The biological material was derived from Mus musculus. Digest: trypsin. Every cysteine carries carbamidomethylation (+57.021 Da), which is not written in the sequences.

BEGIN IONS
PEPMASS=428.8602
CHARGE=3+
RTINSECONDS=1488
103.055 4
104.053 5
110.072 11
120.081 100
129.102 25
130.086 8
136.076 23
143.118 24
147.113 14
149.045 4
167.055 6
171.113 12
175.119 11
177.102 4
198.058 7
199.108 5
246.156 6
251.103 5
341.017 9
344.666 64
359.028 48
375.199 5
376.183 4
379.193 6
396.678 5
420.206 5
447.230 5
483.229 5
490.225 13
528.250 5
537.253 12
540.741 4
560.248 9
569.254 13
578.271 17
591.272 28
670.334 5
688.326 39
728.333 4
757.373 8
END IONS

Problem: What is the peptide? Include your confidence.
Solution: {"FGDYNKEM(+15.99)HK": "very high"}

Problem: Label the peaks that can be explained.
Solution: imm(F) 120.081; y1-H2O+ 129.102; imm(Y) 136.076; y1+ 147.113; y9++ 569.254; y9-CH4SO++ 537.253; imm(H) 110.072; y4+ 560.248; y1-NH3+ 130.086; imm(M) 104.053; y7++ 483.229; y5-H2O+ 670.334; a2+ 177.102; y8++ 540.741
Probably mixed in: AVPTDEAR [z=2] - b2+ 171.113; y1+ 175.119; y2+ 246.156; y3+ 375.199; y4+ 490.225; y5+ 591.272; y6+ 688.326